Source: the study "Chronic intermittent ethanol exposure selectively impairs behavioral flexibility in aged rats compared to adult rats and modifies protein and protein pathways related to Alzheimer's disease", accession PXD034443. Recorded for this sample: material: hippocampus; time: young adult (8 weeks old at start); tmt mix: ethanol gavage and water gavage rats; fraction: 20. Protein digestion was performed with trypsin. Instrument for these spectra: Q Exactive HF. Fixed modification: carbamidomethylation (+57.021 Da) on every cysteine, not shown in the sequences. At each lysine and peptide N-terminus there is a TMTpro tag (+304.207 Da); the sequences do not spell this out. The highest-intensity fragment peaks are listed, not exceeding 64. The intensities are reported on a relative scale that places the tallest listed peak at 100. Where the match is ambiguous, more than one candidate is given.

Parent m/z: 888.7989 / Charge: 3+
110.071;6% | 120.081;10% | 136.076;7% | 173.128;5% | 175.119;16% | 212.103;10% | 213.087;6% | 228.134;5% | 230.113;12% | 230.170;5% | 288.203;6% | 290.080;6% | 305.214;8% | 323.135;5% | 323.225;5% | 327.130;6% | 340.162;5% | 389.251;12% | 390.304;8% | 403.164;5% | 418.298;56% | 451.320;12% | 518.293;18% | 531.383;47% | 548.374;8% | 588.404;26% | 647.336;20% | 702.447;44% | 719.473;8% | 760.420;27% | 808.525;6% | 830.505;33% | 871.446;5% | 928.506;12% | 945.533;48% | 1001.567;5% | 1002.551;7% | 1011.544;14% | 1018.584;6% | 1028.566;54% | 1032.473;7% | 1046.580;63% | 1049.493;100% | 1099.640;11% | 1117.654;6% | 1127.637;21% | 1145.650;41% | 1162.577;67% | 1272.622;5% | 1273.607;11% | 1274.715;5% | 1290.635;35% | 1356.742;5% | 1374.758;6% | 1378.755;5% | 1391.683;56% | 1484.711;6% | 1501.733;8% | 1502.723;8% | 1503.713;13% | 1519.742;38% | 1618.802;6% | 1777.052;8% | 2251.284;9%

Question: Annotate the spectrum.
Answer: y1 175.119; y2 288.203; y3 389.251; y4 518.293; y5 647.336; y6 760.420; y8 1049.493; y9 1162.577; y10 1290.635; y11 1391.683; y12 1519.742; y13 1618.802; b1 418.298; b2 531.383; b3 588.404; b4 702.447; b5 830.505; b6 945.533; b7 1046.580; b8 1145.650; b10 1374.758; y7-H2O 871.446; y8-NH3 1032.473; y10-H2O 1272.622; y10-NH3 1273.607; y12-H2O 1501.733; y12-NH3 1502.723; b6-NH3 928.506; b7-H2O 1028.566; b8-H2O 1127.637; b10-H2O 1356.742; a1 390.304; a7 1018.584; a8 1117.654; QT-H2O internal 212.103; VQ internal 228.134; QT internal 230.113; CE internal 290.080; ICE internal 403.164; tag ion 305.214

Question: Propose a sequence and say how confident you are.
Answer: ILGNQDTVQTQICELEETIR [99%]